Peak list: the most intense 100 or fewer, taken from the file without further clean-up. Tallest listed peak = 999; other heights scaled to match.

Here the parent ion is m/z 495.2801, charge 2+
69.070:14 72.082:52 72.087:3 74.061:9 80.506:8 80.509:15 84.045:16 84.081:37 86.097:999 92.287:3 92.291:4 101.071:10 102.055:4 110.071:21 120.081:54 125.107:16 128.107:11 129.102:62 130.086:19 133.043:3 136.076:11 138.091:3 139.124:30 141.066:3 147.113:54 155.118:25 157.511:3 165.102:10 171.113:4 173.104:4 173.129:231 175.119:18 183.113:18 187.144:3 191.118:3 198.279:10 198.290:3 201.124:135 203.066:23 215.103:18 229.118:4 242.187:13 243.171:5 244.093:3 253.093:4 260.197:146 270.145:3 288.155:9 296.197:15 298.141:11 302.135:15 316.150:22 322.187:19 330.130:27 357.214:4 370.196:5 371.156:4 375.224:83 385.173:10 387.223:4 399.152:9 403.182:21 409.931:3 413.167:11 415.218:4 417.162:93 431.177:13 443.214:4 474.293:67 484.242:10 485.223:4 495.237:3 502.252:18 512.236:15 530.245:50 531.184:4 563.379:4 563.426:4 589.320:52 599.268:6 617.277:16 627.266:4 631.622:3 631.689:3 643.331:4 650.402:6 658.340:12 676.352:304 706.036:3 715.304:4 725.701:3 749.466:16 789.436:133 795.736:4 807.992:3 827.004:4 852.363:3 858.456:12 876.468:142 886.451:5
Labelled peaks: 72.082 = V immonium; 84.081 = K-NH3 immonium; 86.097 = L/I immonium; 129.102 = y1-H2O; 130.086 = y1-NH3; 147.113 = y1; 173.129 = a2; 183.113 = b2-H2O; 201.124 = b2; 203.066 = internal-SD; 215.103 = internal-DV; 229.118 = internal-DL; 242.187 = y2-H2O; 243.171 = y2-NH3; 260.197 = y2; 270.145 = internal-SIS-H2O; 288.155 = internal-SIS; 296.197 = b3-H2O; 298.141 = internal-ISD-H2O; 302.135 = internal-SDV; 316.150 = internal-ISD; 330.130 = internal-DVD; 357.214 = y3-H2O; 375.224 = y3; 403.182 = internal-SISD; 415.218 = internal-ISDV; 417.162 = internal-SDVD; 443.214 = internal-DVDL; 474.293 = y4; 589.320 = y5; 658.340 = y6-H2O; 676.352 = y6; 789.436 = y7; 858.456 = y8-H2O; 876.468 = y8
Top hit: LSISDVDLK
Posterior probability: 99%
Formula: C43H76N10O16
Precursor mass error: +1.6 ppm
Cleavages seen: 8 of 8
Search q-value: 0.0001
Protein: Phosphoglycerate kinase (PGK, P41759)

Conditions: Sample from Schistosoma mansoni. Experimental condition: material: esophageal fragment; time: adult, 45 days after mouse infection. Proteolysis: trypsin.